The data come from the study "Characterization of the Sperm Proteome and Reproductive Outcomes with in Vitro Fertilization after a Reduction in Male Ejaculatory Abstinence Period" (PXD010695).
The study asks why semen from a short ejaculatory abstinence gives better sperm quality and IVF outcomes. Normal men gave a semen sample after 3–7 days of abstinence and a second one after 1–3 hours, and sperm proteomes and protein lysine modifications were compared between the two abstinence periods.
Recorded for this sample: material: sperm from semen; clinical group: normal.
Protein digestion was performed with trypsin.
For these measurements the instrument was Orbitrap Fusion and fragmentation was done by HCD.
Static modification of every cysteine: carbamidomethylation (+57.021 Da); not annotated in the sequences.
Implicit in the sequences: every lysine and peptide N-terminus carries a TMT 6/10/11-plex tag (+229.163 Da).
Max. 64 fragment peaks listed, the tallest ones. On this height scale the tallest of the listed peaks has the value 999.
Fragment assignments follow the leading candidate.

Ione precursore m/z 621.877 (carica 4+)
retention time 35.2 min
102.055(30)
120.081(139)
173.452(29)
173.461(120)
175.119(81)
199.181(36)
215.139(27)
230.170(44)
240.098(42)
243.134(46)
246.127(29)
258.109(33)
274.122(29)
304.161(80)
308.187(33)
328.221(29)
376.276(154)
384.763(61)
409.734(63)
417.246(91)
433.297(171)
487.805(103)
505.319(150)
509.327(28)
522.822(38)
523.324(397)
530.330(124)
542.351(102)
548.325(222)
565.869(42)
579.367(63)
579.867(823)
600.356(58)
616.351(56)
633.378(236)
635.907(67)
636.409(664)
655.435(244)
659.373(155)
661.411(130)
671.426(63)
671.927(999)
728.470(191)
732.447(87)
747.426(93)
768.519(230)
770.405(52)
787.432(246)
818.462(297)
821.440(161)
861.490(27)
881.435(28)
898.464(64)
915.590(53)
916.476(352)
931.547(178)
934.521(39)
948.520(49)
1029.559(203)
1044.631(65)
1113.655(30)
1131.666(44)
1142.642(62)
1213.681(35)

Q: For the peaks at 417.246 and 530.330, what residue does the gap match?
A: Taking the difference yields 113.084, in agreement with leucine or isoleucine (L/I), residue mass 113.084.

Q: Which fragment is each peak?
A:
- y1 +R, 175.119
- y2 +E, 304.161
- y3 +I, 417.246
- y4 +L, 530.330
- y5 +E, 659.373
- y6 +Q, 787.432
- y7 +E, 916.476
- y8 +L, 1029.559
- y9 +L, 1142.642
- y10 +A, 1213.681
- b5^2, 487.805
- b6^2 +A, 523.324
- b7^2 +L, 579.867
- b8^2 +L, 636.409
- b9^2 +A, 671.927
- b10^2 +L, 728.470
- y6-NH3, 770.405
- y7-H2O, 898.464
- internal-LE-CO, 215.139
- internal-EQ-H2O, 240.098
- internal-LE, 243.134
- internal-EQ, 258.109
- E immonium, 102.055
- cleaved tag, 230.170

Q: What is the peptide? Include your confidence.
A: KTSQAALLALLEQELIER
Certainty: confident, 99%
Other candidates: nothing close
Probable second peptide in the scan: ALQLLFSEVQEK, 3+, precursor 621.71. Ions: y1 376.276, y2 505.319, b3 542.351, y3 633.378, b4 655.435, y4 732.447, b5 768.519, y5 861.490, b6 915.590, y6 948.520, b8 1131.666